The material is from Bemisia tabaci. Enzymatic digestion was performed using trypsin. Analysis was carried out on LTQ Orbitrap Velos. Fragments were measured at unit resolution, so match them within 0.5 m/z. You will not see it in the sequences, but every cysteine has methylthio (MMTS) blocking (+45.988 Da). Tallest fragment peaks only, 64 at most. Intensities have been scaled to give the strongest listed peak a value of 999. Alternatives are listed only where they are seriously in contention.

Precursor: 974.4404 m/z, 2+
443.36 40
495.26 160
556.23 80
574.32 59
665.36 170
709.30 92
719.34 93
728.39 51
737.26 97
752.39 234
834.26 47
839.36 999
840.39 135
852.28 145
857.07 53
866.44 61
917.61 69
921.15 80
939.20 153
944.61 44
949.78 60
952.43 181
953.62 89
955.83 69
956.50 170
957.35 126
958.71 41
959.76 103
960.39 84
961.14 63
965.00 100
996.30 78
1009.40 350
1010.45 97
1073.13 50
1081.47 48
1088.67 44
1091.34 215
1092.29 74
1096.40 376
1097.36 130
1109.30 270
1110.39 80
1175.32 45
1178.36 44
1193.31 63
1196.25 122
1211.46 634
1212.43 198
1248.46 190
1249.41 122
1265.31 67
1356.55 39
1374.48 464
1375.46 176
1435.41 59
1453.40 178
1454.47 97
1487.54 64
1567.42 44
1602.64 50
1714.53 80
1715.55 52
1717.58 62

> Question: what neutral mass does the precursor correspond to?
Evaluating 2 × (m/z − 1.00728) gives 1946.866 Da.

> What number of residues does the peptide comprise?
Length: 18 residues.

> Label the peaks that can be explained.
495.26  y4
665.36  y6 +GI
752.39  y7 +S
839.36  y8 +S
952.43  y9 +I
1009.40  y10 +G
1096.40  y11 +S
1211.46  y12 +D
1374.48  y13 +Y
1487.54  y14 +L
1602.64  y15 +D
1717.58  y16 +D
737.26  b6
852.28  b7 +D
939.20  b8 +S
996.30  b9 +G
1109.30  b10 +I
1196.25  b11 +S
1453.40  b14 +SGI
1567.42  b15 +N
1714.53  b16 +F
1193.31  y12-H2O
1356.55  y13-H2O
556.23  b5-H2O
834.26  b7-H2O
921.15  b8-H2O
1091.34  b10-H2O
1178.36  b11-H2O
1265.31  b12-H2O
1435.41  b14-H2O
840.39  y8 13C
953.62  y9 13C
1010.45  y10 13C
1092.29  b10-H2O 13C
1097.36  y11 13C
1110.39  b10 13C
1212.43  y12 13C
1375.46  y13 13C
1454.47  b14 13C
1715.55  b16 13C

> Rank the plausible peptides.
TEDDLYDSGISSGINFSK (99%)

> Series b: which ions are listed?
b6, b7, b8, b9, b10, b11, b14, b15 and b16.

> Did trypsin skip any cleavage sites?
No missed cleavages.

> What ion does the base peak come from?
Identity of m/z 839.36: y8 - the last 8 residues (SSGINFSK), charge 1+.